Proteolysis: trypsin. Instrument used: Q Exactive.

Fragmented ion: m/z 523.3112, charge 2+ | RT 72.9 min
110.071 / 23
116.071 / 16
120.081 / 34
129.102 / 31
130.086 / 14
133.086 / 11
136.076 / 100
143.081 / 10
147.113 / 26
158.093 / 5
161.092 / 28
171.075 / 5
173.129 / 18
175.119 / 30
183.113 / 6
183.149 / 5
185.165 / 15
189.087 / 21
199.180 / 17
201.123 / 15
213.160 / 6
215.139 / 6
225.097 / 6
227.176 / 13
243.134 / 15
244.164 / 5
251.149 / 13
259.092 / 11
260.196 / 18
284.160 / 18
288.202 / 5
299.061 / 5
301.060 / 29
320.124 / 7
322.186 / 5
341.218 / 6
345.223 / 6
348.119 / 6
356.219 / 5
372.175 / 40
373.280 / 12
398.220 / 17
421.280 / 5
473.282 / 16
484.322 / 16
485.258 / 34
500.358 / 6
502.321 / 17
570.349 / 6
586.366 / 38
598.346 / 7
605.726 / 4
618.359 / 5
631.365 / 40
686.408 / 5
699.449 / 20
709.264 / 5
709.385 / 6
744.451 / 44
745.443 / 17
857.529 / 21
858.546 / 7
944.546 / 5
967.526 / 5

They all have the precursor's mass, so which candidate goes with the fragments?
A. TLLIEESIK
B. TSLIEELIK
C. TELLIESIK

TSLIEELIK, choice B. Matched b and y ions per candidate: 4 for A, 8 for B and 3 for C.

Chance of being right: 0.99
Fragment annotation:
y6: 744.451
y5: 631.365
int. IEE: 372.175
int. LIEE: 485.258
y1-H2O: 129.102
a2: 161.092
y1: 147.113
y7: 857.529
b2: 189.087
y2: 260.196
b3-H2O: 284.160
y4: 502.321
y1-NH3: 130.086
y3: 373.280
int. LIE: 356.219
b2-H2O: 171.075